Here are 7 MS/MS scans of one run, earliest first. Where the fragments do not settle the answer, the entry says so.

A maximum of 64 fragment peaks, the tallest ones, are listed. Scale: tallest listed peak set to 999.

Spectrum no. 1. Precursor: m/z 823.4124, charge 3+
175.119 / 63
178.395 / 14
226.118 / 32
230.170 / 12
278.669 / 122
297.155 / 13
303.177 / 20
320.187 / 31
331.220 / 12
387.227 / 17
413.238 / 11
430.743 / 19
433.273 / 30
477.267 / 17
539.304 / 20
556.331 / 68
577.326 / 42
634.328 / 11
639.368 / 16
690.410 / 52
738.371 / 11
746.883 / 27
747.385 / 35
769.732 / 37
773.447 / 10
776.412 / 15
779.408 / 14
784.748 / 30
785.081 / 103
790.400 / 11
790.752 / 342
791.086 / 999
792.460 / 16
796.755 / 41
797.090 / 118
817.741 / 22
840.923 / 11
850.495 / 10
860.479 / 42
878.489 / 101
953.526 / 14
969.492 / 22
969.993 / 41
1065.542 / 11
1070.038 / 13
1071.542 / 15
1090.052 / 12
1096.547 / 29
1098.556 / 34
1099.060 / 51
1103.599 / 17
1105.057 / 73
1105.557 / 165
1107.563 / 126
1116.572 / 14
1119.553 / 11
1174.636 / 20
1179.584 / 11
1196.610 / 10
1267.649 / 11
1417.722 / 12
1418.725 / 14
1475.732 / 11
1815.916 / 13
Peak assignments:
ion	m/z
y1 +R	175.12
y2 +R	331.22
y4 +PQ	556.33
y4++	278.67
b1 +(+304.21)-Q	433.27
b3 +GS	577.33
b4 +I	690.41
b6 +TS	878.49
b8 +PQ	1103.60
b9 +A	1174.64
b11 +NE	1417.72
y4-NH3	539.30
y5-H3PO4	639.37
y5-H3PO4++	320.19
y7-H3PO4++	413.24
y8-H3PO4	953.53
y8-H3PO4++	477.27
y10-H3PO4	1196.61
y11-H3PO4	1267.65
y11-H3PO4++	634.33
y13-H3PO4++	746.88
y14-H3PO4++	790.40
y15-H3PO4++	840.92
y18-H3PO4++	969.49
b5-H2O	773.45
b6-H2O	860.48
a6	850.50
precursor-H3PO4+++	790.75
precursor-NH3+++	817.74
internal PQA	297.16
y13-H3PO4++ isotope	747.39
y18-H3PO4++ isotope	969.99
b11 isotope	1418.73
Leading candidate: (+304.21)-QGSITSPQANEQSVT(+79.97)PQRR - 98%
Mods: a TMTpro tag on the N-terminus and phosphorylation on T15
Backbone bonds with an ion: 10 of 18
Neutral mass: 2467.215 Da

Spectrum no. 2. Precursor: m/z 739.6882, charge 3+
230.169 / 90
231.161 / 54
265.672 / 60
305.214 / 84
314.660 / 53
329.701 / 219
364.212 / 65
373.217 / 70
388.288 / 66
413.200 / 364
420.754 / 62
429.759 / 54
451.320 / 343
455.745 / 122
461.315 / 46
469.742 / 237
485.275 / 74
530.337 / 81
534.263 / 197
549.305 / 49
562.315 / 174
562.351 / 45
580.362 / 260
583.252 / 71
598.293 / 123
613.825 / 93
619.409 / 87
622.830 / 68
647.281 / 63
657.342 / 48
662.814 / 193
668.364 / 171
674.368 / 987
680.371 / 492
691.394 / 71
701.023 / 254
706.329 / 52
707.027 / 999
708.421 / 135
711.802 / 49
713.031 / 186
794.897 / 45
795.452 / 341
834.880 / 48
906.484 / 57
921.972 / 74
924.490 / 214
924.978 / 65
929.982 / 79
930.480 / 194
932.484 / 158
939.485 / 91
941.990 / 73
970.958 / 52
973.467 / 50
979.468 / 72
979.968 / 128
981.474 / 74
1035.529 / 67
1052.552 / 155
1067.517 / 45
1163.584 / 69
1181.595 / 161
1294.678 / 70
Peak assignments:
ion	m/z
y1 +K(+304.21)	451.32
y2 +E	580.36
y3 +Q	708.42
y4 +S	795.45
y5 +E	924.49
y6 +Q	1052.55
y7 +E	1181.60
y8 +I	1294.68
b1 +(+304.21)-R	461.32
b1++	231.16
b2++ +S(+79.97)	314.66
b6++	583.25
b7++ +Q	647.28
b8++ +E	711.80
y2-H2O	562.35
y3-NH3	691.39
y5-H2O	906.48
y6-NH3	1035.53
y7-H2O	1163.58
b2-H3PO4	530.34
b2-H3PO4++	265.67
b3-H3PO4++	329.70
b4-H3PO4++	413.20
b5-H3PO4++	469.74
b6-H3PO4	1067.52
b6-H3PO4++	534.26
b7-H3PO4++	598.29
b8-H3PO4++	662.81
b9-H3PO4++	706.33
b11-H3PO4++	834.88
precursor-H3PO4+++	707.03
intact tag	305.21
Leading candidate: (+304.21)-RS(+79.97)QS(+79.97)IEQESQEK(+304.21) - 99%
Mods: a TMTpro tag on the N-terminus, phosphorylation on S2, phosphorylation on S4 and a TMTpro tag on K12
Backbone bonds with an ion: 10 of 11
Neutral mass: 2216.043 Da

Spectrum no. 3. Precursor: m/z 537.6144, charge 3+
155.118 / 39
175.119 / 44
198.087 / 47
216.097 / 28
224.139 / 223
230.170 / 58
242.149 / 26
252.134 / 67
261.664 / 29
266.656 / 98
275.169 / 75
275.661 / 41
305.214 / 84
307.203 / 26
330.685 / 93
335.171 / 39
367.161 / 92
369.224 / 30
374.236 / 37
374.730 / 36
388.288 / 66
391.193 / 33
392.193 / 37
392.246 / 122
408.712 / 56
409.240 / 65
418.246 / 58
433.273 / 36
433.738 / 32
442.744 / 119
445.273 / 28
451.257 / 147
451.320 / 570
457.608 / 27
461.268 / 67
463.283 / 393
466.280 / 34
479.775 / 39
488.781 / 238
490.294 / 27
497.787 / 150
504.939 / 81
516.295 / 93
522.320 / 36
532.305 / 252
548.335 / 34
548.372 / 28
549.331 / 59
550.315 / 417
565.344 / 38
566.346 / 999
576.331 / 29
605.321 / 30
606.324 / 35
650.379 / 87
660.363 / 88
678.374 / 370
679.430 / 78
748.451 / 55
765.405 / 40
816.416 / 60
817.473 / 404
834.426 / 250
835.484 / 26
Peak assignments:
ion	m/z
y1 +K(+304.21)	451.32
y2 +D	566.35
y3 +L	679.43
b1 +(+304.21)-S	392.25
b2 +A	463.28
b3 +S	550.32
b4 +Q	678.37
b5 +S	765.41
y2-H2O	548.34
y4-H3PO4	748.45
y4-H3PO4++	374.73
y5-H3PO4	835.48
y5-H3PO4++	418.25
b2-H2O	445.27
b3-H2O	532.31
b4-H2O	660.36
b6-H3PO4	834.43
a3	522.32
a4	650.38
internal SQ-H2O	198.09
internal SQ	216.10
intact tag	305.21
Leading candidate: (+304.21)-SASQSS(+79.97)LDK(+304.21) - 98%
Mods: a TMTpro tag on the N-terminus, phosphorylation on S6 and a TMTpro tag on K9
Backbone bonds with an ion: 8 of 8
Neutral mass: 1609.821 Da

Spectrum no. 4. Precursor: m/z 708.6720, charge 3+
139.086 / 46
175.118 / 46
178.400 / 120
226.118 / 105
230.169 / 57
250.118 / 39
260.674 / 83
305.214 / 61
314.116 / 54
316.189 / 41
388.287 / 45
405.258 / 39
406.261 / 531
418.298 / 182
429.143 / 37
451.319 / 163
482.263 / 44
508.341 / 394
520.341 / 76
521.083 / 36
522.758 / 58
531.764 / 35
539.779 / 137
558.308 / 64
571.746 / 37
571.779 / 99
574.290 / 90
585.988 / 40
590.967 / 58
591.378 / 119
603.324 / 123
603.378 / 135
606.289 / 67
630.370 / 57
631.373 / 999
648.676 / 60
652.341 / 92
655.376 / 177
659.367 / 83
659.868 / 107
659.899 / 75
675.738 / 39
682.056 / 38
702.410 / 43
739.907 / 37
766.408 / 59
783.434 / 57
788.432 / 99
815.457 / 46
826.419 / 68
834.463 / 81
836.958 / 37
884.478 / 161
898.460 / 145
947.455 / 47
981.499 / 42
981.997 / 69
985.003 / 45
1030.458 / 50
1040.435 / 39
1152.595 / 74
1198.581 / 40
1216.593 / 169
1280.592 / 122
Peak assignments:
ion	m/z
y1 +K(+304.21)	451.32
y2 +G	508.34
y3 +M(+15.99)	655.38
y4 +Q	783.43
y5 +D	898.46
y7++ +PM(+15.99)	571.78
b1 +(+304.21)-T	406.26
b3 +PQ	631.37
b5 +PS	815.46
y3-CH4SO	591.38
y4-NH3	766.41
y5-CH4SO	834.46
y6-CH4SO	981.50
y7-CH4SO++	539.78
y8-H3PO4++	606.29
b6-H3PO4	884.48
a3	603.38
internal PQ	226.12
intact tag	305.21
Leading candidate: (+304.21)-TPQPSS(+79.97)PM(+15.99)DQM(+15.99)GK(+304.21) - 99%
Mods: a TMTpro tag on the N-terminus, phosphorylation on S6, oxidation on M8, oxidation on M11 and a TMTpro tag on K13
Backbone bonds with an ion: 9 of 12
Neutral mass: 2122.994 Da

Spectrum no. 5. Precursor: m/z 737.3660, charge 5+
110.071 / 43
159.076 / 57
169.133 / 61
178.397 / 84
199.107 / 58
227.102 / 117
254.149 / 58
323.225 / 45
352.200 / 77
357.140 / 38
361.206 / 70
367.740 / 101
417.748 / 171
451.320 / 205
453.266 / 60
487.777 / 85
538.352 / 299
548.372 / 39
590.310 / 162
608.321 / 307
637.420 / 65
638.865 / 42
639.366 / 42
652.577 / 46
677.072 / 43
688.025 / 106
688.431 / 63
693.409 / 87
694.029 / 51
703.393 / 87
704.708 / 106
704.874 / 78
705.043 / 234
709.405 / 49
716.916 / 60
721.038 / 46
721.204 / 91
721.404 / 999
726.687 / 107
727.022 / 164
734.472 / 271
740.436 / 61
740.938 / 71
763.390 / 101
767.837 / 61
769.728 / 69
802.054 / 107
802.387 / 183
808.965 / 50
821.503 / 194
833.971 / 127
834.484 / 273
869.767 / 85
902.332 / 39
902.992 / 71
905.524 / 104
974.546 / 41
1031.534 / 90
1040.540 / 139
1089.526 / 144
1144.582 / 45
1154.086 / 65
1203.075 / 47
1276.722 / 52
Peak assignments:
ion	m/z
y1 +K(+304.21)	451.32
y2 +S	538.35
y3 +V	637.42
y4 +P	734.47
y4++	367.74
y5 +S	821.50
y9	1276.72
y9++	638.87
y10++ +R	716.92
y12++ +PH	833.97
y16++	1089.53
y16+++	726.69
y18+++ +PE	802.05
b3 +(+304.21)-DTS	608.32
b4 +L	721.40
b5 +L	834.48
b6 +A	905.52
y16-H3PO4++	1040.54
b3-H2O	590.31
b4-H2O	703.39
b7-H2O	974.55
a4	693.41
internal AS	159.08
internal PE-CO	199.11
internal PE	227.10
immonium H	110.07
y9++ isotope	639.37
y16+++ isotope	727.02
y18+++ isotope	802.39
Leading candidate: (+304.21)-DTSLLASATDPEPC(+57.02)SS(+79.97)PHRPQMVSPVSK(+304.21) - 80% / (+304.21)-DTSLLASATDPEPC(+57.02)S(+79.97)SPHRPQMVSPVSK(+304.21) - 15%
Neutral mass: 3681.794 Da

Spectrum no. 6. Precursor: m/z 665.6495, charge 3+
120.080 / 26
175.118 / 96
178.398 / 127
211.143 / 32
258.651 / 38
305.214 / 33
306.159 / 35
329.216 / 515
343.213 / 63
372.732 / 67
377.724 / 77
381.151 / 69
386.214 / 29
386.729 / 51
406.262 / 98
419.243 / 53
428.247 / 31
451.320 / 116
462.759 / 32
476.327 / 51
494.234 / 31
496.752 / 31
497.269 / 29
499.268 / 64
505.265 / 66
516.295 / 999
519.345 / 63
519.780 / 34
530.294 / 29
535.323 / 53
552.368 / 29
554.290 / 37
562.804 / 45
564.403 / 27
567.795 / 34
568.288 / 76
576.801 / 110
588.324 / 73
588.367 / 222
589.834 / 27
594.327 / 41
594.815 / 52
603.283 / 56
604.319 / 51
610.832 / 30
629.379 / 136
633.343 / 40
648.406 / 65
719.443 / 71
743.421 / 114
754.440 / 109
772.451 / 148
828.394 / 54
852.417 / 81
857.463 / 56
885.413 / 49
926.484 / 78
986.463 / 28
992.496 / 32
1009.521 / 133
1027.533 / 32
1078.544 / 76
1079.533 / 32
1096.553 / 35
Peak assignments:
ion	m/z
y1 +R	175.12
y2 +M	306.16
y3 +L	419.24
y4 +P	516.30
y4++	258.65
y5 +I	629.38
y6 +N	743.42
y7 +N	857.46
b1 +(+304.21)-T	406.26
b2 +I	519.35
y4-NH3	499.27
y8-H3PO4	926.48
y9-H3PO4	1027.53
b3-H3PO4	588.37
b5-H3PO4	772.45
b5-H2O	852.42
internal IP	211.14
intact tag	305.21
Leading candidate: (+304.21)-TIS(+79.97)PSTS(+79.97)NNIPLMR - 95%
Mods: a TMTpro tag on the N-terminus, phosphorylation on S3 and phosphorylation on S7
Backbone bonds with an ion: 9 of 13
Neutral mass: 1993.927 Da

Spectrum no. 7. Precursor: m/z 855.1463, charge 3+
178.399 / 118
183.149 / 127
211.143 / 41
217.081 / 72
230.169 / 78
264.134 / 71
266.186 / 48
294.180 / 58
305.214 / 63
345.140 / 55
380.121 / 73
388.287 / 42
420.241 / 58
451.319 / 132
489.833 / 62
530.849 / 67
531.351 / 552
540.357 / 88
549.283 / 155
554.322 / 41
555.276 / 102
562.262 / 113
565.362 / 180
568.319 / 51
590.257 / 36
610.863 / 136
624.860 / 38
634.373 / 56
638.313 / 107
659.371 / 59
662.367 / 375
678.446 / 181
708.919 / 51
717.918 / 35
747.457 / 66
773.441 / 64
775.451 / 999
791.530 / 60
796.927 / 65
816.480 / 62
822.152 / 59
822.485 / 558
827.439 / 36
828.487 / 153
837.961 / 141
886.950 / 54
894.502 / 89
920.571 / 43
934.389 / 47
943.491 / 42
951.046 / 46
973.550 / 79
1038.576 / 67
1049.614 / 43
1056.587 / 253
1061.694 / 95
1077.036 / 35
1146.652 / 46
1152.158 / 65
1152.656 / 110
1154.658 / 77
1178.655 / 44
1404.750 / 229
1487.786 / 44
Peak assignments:
ion	m/z
y1 +K(+304.21)	451.32
y2 +N	565.36
y3 +L	678.45
y4 +I	791.53
y5 +E	920.57
y6 +E	1049.61
y7 +E	1178.66
y9 +PE	1404.75
b4++	489.83
b10++	886.95
b11++ +I	943.49
y10-H3PO4	1487.79
b5-H3PO4	1061.69
b5-H3PO4++	531.35
b8-H3PO4++	708.92
b9-H3PO4++	773.44
b10-H3PO4++	837.96
b11-H3PO4++	894.50
b12-H3PO4++	951.05
precursor-H3PO4+++	822.49
intact tag	305.21
Leading candidate: (+304.21)-GAK(+304.21)LT(+79.97)PEEEEILNK(+304.21) - 99%
Mods: a TMTpro tag on the N-terminus, a TMTpro tag on K3, phosphorylation on T5 and a TMTpro tag on K14
Backbone bonds with an ion: 9 of 13
Neutral mass: 2562.417 Da

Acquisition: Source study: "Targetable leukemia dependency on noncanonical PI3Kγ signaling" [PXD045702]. Sample species: Homo sapiens. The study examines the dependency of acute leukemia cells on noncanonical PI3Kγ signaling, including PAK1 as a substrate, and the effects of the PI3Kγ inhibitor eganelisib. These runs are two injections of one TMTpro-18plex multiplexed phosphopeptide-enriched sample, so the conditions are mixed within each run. Conditions of this sample: extract: phosphopeptide enrichment (Fe-NTA). Digest: trypsin. The mass spectrometer used was Orbitrap Fusion Lumos, with HCD as the fragmentation method.